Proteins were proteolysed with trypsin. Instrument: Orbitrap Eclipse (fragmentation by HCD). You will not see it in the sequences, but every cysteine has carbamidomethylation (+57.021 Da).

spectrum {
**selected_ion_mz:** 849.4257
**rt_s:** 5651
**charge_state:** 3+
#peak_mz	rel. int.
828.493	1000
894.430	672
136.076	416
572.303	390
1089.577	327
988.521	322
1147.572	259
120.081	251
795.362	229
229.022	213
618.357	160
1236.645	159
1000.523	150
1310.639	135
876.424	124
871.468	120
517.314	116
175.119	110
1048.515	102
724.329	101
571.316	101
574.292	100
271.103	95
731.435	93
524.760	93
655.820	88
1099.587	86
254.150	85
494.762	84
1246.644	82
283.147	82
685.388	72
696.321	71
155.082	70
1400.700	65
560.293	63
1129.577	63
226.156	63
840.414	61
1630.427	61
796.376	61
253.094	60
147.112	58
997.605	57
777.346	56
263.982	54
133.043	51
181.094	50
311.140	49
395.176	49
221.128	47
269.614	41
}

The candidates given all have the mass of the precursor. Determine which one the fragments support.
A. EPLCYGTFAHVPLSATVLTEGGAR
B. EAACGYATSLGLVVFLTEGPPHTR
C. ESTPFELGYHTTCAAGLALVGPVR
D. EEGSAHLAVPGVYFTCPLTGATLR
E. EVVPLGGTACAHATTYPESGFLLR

D, which is EEGSAHLAVPGVYFTCPLTGATLR. Looking at matched b and y ions, we get 1 for A, 2 for B, 1 for C, 18 for D and 1 for E.

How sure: 99%
Ion assignments:
| m/z | ion |
|---|---|
| 120.081 | imm. F |
| 133.043 | imm. C(cam) |
| 136.076 | imm. Y |
| 155.082 | PG internal |
| 175.119 | y1+ |
| 254.150 | VPG internal |
| 283.147 | YF-CO internal |
| 311.140 | YF internal |
| 494.762 | y9++ |
| 517.314 | y5+ |
| 524.760 | b11++ |
| 574.292 | b12++ |
| 618.357 | y6+ |
| 655.820 | b13++ |
| 724.329 | b7+ |
| 731.435 | y7+ |
| 777.346 | b8-H2O+ |
| 795.362 | b8+ |
| 828.493 | y8+ |
| 876.424 | b9-H2O+ |
| 894.430 | b9+ |
| 988.521 | y9+ |
| 1048.515 | b11+ |
| 1089.577 | y10+ |
| 1129.577 | b12-H2O+ |
| 1147.572 | b12+ |
| 1236.645 | y11+ |
| 1310.639 | b13+ |